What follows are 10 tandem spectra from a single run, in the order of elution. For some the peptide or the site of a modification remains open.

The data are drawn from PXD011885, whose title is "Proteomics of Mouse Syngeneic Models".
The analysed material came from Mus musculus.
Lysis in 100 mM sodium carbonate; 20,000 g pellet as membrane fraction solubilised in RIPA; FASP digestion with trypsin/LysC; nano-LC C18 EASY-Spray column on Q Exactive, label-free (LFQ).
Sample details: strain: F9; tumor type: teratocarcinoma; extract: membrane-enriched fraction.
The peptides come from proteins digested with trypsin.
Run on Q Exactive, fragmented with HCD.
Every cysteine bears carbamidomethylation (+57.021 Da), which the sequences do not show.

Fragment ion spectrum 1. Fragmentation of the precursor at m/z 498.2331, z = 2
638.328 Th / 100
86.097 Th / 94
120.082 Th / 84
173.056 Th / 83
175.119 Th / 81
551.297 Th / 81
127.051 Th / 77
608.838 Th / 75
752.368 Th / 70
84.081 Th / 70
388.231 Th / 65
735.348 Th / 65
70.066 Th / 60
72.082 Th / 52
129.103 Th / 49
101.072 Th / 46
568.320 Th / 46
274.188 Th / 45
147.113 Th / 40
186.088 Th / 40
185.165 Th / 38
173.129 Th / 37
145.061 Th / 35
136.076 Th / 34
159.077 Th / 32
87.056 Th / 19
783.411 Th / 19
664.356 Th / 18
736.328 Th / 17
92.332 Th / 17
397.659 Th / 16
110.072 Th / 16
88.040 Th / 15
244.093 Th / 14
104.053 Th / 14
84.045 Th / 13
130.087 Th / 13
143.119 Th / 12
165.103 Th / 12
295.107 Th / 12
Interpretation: GDANSYNVR, secure, 99%
Mods: none
Formula: C40H62N14O16
Share of listed intensity explained: 46%
Observed mass: 994.452 Da
Residues the ladder does not order: G1-D2
Fragment matches:
y1 +R 175.119
y2 +V 274.188
y3 +N 388.231
y4 +Y 551.297
y5 +S 638.328
y6 +N 752.368
b2 +GD 173.056
b3 +A 244.093
y6-NH3 735.348
a2 145.061
int. AN 186.088
imm V 72.082
imm N 87.056
imm D 88.040
imm Y 136.076

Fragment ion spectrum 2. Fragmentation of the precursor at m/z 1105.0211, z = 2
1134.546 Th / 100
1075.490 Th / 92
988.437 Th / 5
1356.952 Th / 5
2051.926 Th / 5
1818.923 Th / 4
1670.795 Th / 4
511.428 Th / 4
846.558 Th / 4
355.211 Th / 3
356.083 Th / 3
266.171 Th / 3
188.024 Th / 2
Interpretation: YVTRDEVAEASDPESKPCR, uncertain, 60%
Observed mass: 2208.028 Da
Fragment matches:
y8 988.437
y9 +S 1075.490
b10 1134.546

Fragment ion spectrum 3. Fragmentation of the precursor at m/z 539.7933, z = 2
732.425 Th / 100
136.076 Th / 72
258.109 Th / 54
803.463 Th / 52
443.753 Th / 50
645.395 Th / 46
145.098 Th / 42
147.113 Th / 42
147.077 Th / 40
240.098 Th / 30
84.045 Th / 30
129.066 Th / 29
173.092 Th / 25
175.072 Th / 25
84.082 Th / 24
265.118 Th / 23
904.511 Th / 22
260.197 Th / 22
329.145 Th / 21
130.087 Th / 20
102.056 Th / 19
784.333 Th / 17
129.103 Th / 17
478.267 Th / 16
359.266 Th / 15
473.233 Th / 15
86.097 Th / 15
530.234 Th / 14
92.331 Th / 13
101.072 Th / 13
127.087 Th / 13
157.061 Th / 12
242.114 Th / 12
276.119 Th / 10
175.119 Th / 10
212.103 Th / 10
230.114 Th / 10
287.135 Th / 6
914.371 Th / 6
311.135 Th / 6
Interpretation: SSTASGTQVLK, secure, 99%
Mods: none
Formula: C44H79N13O18
Share of listed intensity explained: 71%
Observed mass: 1077.572 Da
Residues the ladder does not order: G6-Q8
Fragment matches:
y1 +K 147.113
y2 +L 260.197
y3 +V 359.266
y6 +GTQ 645.395
y7 +S 732.425
y8 +A 803.463
y9 +T 904.511
b2 +SS 175.072
b3 +T 276.119
y1-H2O 129.103
y1-NH3 130.087
y9-H2O++ 443.753
b2-H2O 157.061
b3-H2O 258.109
b4-H2O 329.145
a2 147.077
int. TA-CO 145.098
int. TA 173.092
int. TQ-H2O 212.103
int. TQ 230.114
int. GTQ 287.135
imm Q-NH3 84.045
imm K-NH3 84.082
imm L/I 86.097
imm Q 101.072

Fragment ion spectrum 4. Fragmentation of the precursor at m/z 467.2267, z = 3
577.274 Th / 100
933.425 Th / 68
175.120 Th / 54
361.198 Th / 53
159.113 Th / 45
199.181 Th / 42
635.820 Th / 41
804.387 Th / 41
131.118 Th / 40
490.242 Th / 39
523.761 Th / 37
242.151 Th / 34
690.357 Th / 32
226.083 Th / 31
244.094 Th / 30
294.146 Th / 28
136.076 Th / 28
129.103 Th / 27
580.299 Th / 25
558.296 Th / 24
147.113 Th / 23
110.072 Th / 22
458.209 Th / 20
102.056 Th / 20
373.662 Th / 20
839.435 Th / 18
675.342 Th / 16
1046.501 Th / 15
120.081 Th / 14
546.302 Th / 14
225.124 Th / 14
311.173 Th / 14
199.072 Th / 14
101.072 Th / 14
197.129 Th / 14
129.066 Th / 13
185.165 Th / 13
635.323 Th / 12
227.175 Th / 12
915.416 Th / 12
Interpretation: TVMYTAVGSEWR, probable, 90%
Mods: none
Formula: C62H94N16O19S
Share of listed intensity explained: 26%
Observed mass: 1398.658 Da
Residues the ladder does not order: T1-G8
Fragment matches:
y1 +R 175.120
y2 +W 361.198
y3 +E 490.242
y4 +S 577.274
imm E 102.056
imm Y 136.076
Probable second peptide in the scan: LQLLEEENKER (3+, m/z 467.59): b2 242.151, y4 546.302, y5 675.342, y6 804.387, y7 933.425

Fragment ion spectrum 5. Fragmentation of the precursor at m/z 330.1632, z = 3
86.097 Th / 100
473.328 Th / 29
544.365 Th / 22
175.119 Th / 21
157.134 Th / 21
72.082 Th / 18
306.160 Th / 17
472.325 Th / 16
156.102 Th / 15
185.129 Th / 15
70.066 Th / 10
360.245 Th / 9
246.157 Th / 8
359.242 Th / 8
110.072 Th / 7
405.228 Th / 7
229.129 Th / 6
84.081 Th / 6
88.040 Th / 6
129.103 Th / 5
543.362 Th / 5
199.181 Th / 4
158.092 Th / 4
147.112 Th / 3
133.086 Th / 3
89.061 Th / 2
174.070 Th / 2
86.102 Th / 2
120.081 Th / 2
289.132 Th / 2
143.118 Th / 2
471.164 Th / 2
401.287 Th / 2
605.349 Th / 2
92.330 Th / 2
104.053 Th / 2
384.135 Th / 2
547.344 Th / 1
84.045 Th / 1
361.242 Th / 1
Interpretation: DMHSLVMR, secure, 99%
Mods: none
Formula: C40H69N13O12S2
Share of listed intensity explained: 48%
Observed mass: 987.468 Da
Residues the ladder does not order: D1-H3
Fragment matches:
y1 +R 175.119
y2 +M 306.160
y3 +V 405.228
y5 +SL 605.349
b3 +DMH 384.135
b4 +S 471.164
y1-NH3 158.092
y2-NH3 289.132
a1 88.040
imm V 72.082
imm L/I 86.097
imm M 104.053
imm H 110.072

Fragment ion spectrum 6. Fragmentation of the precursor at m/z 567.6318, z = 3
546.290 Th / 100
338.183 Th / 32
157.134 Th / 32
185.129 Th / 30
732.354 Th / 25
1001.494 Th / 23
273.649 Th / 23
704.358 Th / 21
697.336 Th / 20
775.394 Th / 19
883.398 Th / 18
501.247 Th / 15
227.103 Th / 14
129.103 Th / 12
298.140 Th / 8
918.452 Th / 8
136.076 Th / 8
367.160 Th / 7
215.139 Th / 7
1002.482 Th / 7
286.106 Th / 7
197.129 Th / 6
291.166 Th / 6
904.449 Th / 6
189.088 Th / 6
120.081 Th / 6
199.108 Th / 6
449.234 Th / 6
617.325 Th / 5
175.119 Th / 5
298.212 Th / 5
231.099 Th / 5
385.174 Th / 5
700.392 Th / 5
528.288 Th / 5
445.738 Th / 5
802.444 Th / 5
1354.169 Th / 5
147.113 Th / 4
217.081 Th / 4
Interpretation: ALLATETPEASAPGTSGK, secure, 99%
Mods: none
Formula: C72H121N19O28
Share of listed intensity explained: 68%
Observed mass: 1699.874 Da
Residues the ladder does not order: A1-L2, A4-T7, G14-T15, S16-G17
Fragment matches:
y1 +K 147.113
y3 +SG 291.166
y5 +GT 449.234
y6 +P 546.290
y6++ 273.649
y7 +A 617.325
y8 +S 704.358
y9 +A 775.394
y10 +E 904.449
y11 +P 1001.494
y11++ 501.247
b2 +AL 185.129
b3 +L 298.212
b7 700.392
y1-H2O 129.103
y6-H2O 528.288
a2 157.134
int. TS 189.088
int. TP 199.108
int. PE 227.103
int. TE 231.099
int. PEA 298.140
int. PEAS 385.174

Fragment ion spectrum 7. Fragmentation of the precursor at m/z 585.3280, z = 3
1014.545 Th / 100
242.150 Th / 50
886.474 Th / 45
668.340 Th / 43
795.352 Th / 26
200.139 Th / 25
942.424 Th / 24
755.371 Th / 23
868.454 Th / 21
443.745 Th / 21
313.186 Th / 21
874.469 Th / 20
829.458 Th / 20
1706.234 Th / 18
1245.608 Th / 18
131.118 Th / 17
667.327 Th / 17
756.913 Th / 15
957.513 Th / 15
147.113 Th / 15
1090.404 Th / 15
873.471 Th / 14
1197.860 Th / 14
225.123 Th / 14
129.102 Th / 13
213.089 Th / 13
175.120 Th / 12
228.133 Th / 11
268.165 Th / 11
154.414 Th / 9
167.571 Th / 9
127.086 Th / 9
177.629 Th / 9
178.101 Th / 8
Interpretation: IQALNSLGAGPFSHTIK, probable, 90%
Mods: none
Formula: C79H128N22O23
Share of listed intensity explained: 54%
Observed mass: 1752.962 Da
Residues the ladder does not order: I1-Q2, L4-L7, P11-I16
Fragment matches:
y1 +K 147.113
y7 829.458
y8 +G 886.474
y8++ 443.745
y9 +A 957.513
y10 +G 1014.545
y15++ 756.913
b2 +IQ 242.150
b3 +A 313.186
y1-H2O 129.102
y8-H2O 868.454
b2-NH3 225.123
int. LN-CO 200.139
int. LN 228.133

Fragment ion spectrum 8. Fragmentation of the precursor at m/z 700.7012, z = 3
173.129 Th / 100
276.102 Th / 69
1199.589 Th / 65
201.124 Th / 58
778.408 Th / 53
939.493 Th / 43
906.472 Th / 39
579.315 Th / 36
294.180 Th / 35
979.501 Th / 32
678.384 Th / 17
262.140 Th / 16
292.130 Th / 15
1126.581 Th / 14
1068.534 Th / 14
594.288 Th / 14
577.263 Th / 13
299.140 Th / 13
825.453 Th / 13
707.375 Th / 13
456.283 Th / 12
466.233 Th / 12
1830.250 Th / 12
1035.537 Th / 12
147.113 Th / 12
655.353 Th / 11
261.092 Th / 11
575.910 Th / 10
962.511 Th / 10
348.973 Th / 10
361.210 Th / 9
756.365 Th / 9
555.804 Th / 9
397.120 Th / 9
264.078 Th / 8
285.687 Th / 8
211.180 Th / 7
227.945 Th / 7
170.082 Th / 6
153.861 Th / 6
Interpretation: VGQGVSLVYYQQALQGDFK, probable, 90%
Mods: none
Formula: C96H146N24O29
Share of listed intensity explained: 22%
Observed mass: 2099.082 Da
Residues the ladder does not order: V1-Q11, G16-D17
Fragment matches:
y1 +K 147.113
y2 +F 294.180
y4 +GD 466.233
y5 +Q 594.288
y6 +L 707.375
y7 +A 778.408
y8 +Q 906.472
y5-NH3 577.263
Probable second peptide in the scan: TVMENFVAFVDK (2+, m/z 700.35): b2 201.124, y2 262.140, y3 361.210, y5 579.315, y6 678.384, y7 825.453, y8 939.493, y9 1068.534

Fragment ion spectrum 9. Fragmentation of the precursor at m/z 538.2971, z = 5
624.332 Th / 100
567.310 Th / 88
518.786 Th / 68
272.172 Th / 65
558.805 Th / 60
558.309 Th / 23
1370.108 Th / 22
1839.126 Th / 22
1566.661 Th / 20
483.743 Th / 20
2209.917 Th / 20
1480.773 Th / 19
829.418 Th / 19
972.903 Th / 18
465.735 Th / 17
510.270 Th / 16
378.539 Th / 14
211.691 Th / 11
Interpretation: QKDPGLLHFPPPLPALHELWEPR, probable, 90%
Mods: none
Formula: C128H191N33O31
Share of listed intensity explained: 66%
Observed mass: 2686.449 Da
Residues the ladder does not order: Q1-F9, P11-L13, P14-L16, E18-E21, P22-R23
Fragment matches:
y2 +PR 272.172
y6 829.418
y7++ +H 483.743
y10++ +PAL 624.332
b9++ 518.786
b10++ +P 567.310
b10+++ 378.539
b9-NH3++ 510.270
b10-H2O++ 558.309

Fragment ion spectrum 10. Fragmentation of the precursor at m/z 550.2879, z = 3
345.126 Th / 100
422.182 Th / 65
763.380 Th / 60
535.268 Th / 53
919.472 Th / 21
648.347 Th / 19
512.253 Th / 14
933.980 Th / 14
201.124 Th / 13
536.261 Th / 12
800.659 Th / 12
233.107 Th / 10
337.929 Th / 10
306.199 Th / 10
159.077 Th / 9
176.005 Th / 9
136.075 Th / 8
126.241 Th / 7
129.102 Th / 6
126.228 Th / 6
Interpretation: EGMLVVTGVDLLCSR, probable, 90%
Mods: only the fixed ones
Formula: C69H121N19O23S2
Share of listed intensity explained: 55%
Observed mass: 1647.842 Da
Residues the ladder does not order: E1-T7, G8-V9, C13-R15
Fragment matches:
y3 +CSR 422.182
y4 +L 535.268
y5 +L 648.347
y6 +D 763.380
y8 +GV 919.472
b5-H2O 512.253
a2 159.077
int. VT 201.124